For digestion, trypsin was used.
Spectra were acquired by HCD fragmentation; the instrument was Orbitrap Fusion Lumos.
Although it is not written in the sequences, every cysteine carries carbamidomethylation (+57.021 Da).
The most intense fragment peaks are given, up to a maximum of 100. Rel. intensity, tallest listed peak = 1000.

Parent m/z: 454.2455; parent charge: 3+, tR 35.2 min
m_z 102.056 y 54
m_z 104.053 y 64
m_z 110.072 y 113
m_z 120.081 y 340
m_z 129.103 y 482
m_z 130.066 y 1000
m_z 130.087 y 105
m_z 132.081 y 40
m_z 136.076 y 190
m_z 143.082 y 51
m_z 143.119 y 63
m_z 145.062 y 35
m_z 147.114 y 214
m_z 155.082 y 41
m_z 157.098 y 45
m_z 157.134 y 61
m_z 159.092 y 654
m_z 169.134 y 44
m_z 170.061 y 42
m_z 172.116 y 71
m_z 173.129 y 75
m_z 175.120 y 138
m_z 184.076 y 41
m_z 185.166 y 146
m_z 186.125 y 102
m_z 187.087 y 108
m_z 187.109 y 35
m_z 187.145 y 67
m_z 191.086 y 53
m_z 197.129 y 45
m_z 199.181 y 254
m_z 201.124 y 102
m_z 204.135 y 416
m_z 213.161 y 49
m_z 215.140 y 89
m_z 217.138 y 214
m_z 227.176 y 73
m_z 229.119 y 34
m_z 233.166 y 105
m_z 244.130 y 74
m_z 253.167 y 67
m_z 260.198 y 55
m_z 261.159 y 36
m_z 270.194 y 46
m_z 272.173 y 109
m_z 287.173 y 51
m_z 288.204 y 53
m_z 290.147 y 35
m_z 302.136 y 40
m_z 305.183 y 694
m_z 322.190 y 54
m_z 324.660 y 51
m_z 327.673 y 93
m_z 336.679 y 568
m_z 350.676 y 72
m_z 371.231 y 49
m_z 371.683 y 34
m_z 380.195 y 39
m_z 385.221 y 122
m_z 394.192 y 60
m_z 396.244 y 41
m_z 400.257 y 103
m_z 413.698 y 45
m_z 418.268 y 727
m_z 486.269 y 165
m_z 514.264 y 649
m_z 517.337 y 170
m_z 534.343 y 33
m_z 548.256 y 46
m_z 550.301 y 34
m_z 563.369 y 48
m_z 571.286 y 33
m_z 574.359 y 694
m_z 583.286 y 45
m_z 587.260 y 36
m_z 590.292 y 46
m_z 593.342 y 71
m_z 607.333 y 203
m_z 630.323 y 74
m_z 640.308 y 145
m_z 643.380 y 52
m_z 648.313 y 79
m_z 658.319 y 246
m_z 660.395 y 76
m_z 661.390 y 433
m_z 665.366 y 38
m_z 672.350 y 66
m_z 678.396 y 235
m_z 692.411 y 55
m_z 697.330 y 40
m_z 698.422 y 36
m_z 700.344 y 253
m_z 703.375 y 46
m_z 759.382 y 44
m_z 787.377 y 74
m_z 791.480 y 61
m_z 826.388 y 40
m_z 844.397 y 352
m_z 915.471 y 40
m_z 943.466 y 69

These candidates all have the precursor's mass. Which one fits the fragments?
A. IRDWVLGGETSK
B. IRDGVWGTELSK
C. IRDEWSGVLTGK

Result: C, IRDEWSGVLTGK. Ion matches (b and y): 3 for A, 3 for B and 16 for C.

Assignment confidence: 99%
Assignments: 102.06: imm E, 129.10: y1-H2O, 130.09: y1-NH3, 145.06: internal SG, 147.11: y1, 157.10: internal GV, 159.09: imm W, 185.17: internal VL-CO, 186.13: y2-H2O, 187.11: y2-NH3, 187.15: internal LT-CO, 197.13: internal LT-H2O, 201.12: y4-NH3 2+, 204.14: y2, 213.16: internal VL, 215.14: internal LT, 244.13: internal SGV, 253.17: b2-NH3, 270.19: b2, 287.17: y3-H2O, 305.18: y3, 350.68: b5 2+, 371.23: internal GVLT, 385.22: b3, 394.19: b6 2+, 400.26: y4-H2O, 413.70: b7-H2O 2+, 418.27: y4, 486.27: a4, 514.26: b4, 517.34: y5, 574.36: y6, 587.26: internal RDEW, 643.38: y7-H2O, 661.39: y7, 672.35: a5, 700.34: b5, 759.38: a6, 787.38: b6, 826.39: b7-H2O, 844.40: b7, 915.47: a8, 943.47: b8